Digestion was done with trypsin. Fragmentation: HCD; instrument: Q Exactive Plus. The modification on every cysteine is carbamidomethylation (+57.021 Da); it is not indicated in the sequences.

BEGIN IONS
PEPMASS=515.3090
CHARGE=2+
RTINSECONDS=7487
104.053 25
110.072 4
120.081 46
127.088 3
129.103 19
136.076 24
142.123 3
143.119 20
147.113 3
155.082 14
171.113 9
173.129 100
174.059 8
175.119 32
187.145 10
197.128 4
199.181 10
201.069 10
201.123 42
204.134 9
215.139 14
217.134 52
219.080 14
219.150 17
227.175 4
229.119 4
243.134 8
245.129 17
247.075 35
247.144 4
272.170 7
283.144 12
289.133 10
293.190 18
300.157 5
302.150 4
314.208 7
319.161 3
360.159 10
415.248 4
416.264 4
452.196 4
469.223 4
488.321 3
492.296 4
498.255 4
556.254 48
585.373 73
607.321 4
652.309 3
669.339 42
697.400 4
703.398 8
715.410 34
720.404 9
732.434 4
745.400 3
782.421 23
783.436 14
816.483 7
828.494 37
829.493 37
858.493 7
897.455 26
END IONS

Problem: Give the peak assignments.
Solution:
175.119 → y1
488.321 → y4
585.373 → y5
293.190 → y5++
732.434 → y6
829.493 → y7
415.248 → y7++
201.123 → b2
715.410 → y6-NH3
173.129 → a2
314.208 → internal-TVL
120.081 → imm. F

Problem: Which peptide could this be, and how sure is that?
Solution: SLPFPTVLR
Confidence: 98%
Probably co-isolated: MDILSYMR/2 at m/z 514.75, with b2 247.075, b3 360.159, y3 469.223, y4 556.254, y5 669.339, y6 782.421, y7 897.455